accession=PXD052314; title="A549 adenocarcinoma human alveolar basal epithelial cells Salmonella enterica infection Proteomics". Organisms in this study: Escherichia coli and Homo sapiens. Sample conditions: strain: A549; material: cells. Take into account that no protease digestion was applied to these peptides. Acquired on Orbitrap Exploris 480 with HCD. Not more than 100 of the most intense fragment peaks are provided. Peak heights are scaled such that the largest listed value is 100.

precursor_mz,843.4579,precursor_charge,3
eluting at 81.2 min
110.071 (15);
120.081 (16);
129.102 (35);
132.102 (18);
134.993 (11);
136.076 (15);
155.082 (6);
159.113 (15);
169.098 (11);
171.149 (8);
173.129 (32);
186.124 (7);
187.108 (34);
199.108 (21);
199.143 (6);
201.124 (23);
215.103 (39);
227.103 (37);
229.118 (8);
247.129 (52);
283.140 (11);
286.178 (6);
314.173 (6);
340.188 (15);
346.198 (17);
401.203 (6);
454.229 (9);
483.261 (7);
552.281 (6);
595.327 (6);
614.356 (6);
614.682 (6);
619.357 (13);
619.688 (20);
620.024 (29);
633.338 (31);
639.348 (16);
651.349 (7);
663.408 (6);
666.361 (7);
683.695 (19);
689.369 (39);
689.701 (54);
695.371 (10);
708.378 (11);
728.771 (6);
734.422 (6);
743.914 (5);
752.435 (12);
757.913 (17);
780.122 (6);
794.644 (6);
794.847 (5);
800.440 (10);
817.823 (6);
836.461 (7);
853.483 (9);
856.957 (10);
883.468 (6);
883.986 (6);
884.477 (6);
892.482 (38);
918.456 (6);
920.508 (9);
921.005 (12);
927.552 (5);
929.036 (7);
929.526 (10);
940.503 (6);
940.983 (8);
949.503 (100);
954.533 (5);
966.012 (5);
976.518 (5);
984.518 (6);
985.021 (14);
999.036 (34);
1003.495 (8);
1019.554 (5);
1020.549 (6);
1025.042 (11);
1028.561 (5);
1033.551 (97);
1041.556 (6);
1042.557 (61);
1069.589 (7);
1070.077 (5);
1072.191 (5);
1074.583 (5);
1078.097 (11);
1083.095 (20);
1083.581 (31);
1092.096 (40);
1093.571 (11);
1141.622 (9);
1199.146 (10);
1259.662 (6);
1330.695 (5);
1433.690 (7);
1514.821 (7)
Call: PELNGKLTGMAFRVPTANVSVVDL
Match confidence: 0.99
Elemental formula: C112H186N30O34S
Calculated monoisotopic mass: 2527.3468 Da
Cleavages seen: 18 of 23
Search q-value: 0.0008
Species: Homo sapiens
Precursor neutral mass: 2527.352 Da
Identified fragments:
| m/z | ion |
|---|---|
| 132.102 | y1 +L |
| 247.129 | y2 +D |
| 346.198 | y3 +V |
| 227.103 | b2 +PE |
| 340.188 | b3 +L |
| 454.229 | b4 +N |
| 639.348 | b6 +GK |
| 752.435 | b7 +L |
| 853.483 | b8 +T |
| 1041.556 | b10 +GM |
| 1259.662 | b12 +AF |
| 708.378 | b13++ +R |
| 1514.821 | b14 +V |
| 757.913 | b14++ |
| 856.957 | b16++ +PT |
| 892.482 | b17++ +A |
| 949.503 | b18++ +N |
| 999.036 | b19++ +V |
| 1042.557 | b20++ +S |
| 1092.096 | b21++ +V |
| 1141.622 | b22++ +V |
| 1199.146 | b23++ +D |
| 229.118 | y2-H2O |
| 734.422 | b7-H2O |
| 836.461 | b8-NH3 |
| 883.468 | b17-H2O++ |
| 940.503 | b18-H2O++ |
| 940.983 | b18-NH3++ |
| 1033.551 | b20-H2O++ |
| 1083.095 | b21-H2O++ |
| 1083.581 | b21-NH3++ |
| 199.108 | a2 |
| 159.113 | int(VS-CO) |
| 169.098 | int(VS-H2O) |
| 171.149 | int(VV-CO) |
| 186.124 | int(GK) |
| 187.108 | int(VS) |
| 199.143 | int(VV) |
| 215.103 | int(VD) |
| 286.178 | int(VSV) |
| 314.173 | int(VVD) |
| 401.203 | int(SVVD) |
| 483.261 | int(PTANV) |
| 120.081 | immonium F |